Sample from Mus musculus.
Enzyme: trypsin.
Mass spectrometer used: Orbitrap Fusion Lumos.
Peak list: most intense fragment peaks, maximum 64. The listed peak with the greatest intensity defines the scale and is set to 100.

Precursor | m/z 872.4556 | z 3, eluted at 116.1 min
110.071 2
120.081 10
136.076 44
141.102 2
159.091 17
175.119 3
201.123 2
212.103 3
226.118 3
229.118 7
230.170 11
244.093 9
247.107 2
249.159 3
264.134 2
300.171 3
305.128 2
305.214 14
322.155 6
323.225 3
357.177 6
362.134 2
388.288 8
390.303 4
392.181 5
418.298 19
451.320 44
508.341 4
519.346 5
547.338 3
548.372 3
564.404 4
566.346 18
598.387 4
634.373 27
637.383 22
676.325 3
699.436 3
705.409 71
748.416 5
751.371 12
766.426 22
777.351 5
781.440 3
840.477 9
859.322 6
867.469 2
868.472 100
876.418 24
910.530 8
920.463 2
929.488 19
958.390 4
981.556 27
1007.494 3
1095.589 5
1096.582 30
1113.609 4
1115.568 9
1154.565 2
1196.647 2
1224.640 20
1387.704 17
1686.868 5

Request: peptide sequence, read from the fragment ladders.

The neutral mass is 2614.345 Da for the 3+ precursor at m/z 872.4556.

Take water plus a proton (19.018) as the start and read the y series from the C-terminus:
y1 451.320: +432.302 = K(+304.21)
y2 566.346: +115.026 = D
y3 637.383: +71.037 = A
y4 766.426: +129.043 = E
y5 929.488: +163.062 = Y
y6 1115.568: +186.080 = W
Step from the last y ion to MH+: 1499.78 = a gap, left open

Take a proton (1.007) as the start and read the b series from the N-terminus:
b1 418.298: +417.291 = L/I with the terminal +304.21
b2 519.346: +101.048 = T
b3 634.373: +115.027 = D
b4 705.409: +71.036 = A
b5 868.472: +163.063 = Y
b6 981.556: +113.084 = L/I
b7 1096.582: +115.026 = D
b8 1224.640: +128.058 = Q
b9 1387.704: +163.064 = Y
b11 1686.868: +299.164 = a gap that fits L/I + W (order open)

Between the cleavages of b 1387.704 and y 1115.568, by the precursor mass: 113.09 = L/I

The peptide (+304.21)-ITDAYLDQYLWYEADK(+304.21) is the match, with a theoretical mass of 2614.345 Da. Caveat: nothing in these steps tells L from I.

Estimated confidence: confident
Assignments: 136.076 [imm(Y)], 159.091 [imm(W)], 201.123 [internal LD-CO], 229.118 [internal LD], 244.093 [internal DQ], 300.171 [internal LW], 305.214 [tag ion], 357.177 [internal LDQ], 390.303 [a1], 392.181 [internal YLD], 418.298 [b1], 451.320 [y1], 519.346 [b2], 566.346 [y2], 634.373 [b3], 637.383 [y3], 705.409 [b4], 748.416 [y4-H2O], 766.426 [y4], 840.477 [a5], 868.472 [b5], 929.488 [y5], 981.556 [b6], 1096.582 [b7], 1115.568 [y6], 1196.647 [a8], 1224.640 [b8], 1387.704 [b9], 1686.868 [b11]